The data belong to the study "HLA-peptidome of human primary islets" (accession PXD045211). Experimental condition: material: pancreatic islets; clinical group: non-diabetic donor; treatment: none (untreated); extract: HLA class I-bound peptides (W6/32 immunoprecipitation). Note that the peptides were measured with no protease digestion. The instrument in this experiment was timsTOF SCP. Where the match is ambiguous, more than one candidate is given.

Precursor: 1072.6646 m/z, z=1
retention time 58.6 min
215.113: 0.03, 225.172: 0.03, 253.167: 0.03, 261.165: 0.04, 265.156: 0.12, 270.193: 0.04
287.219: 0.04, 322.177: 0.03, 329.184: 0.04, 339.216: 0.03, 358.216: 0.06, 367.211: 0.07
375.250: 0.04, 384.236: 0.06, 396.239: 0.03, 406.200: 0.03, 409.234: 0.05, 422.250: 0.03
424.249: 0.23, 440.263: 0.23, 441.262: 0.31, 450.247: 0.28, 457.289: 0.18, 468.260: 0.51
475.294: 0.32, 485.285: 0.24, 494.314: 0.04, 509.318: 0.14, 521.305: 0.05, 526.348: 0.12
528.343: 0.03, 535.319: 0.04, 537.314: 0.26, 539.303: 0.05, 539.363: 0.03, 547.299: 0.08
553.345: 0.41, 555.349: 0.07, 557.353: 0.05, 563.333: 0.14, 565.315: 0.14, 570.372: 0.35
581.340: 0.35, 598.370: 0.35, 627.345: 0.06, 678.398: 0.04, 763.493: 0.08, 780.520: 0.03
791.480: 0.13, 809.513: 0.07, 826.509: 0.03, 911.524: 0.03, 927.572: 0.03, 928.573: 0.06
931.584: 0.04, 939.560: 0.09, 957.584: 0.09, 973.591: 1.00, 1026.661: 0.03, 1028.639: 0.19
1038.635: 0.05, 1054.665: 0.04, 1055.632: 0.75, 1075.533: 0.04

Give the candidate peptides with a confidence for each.
RLNTIPLFV
Estimated probability: 99%

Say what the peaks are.
265.156 (y2) | 270.193 (b2) | 329.184 (internal LNT) | 358.216 (internal PLF) | 384.236 (b3) | 457.289 (y4-H2O) | 468.260 (b4-NH3) | 475.294 (y4) | 485.285 (b4) | 570.372 (a5) | 581.340 (b5-NH3) | 598.370 (b5) | 678.398 (b6-NH3) | 791.480 (b7-NH3) | 1055.632 (prec-NH3)

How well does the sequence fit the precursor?
From the calculated m/z, 1072.6513, an error of +12.4 ppm follows.

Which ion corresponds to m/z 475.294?
The ion at m/z 475.294 is y4, corresponding to the last 4 residues (PLFV), charge 1+.

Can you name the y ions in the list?
y2 and y4.

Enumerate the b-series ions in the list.
b2, b3, b4 and b5.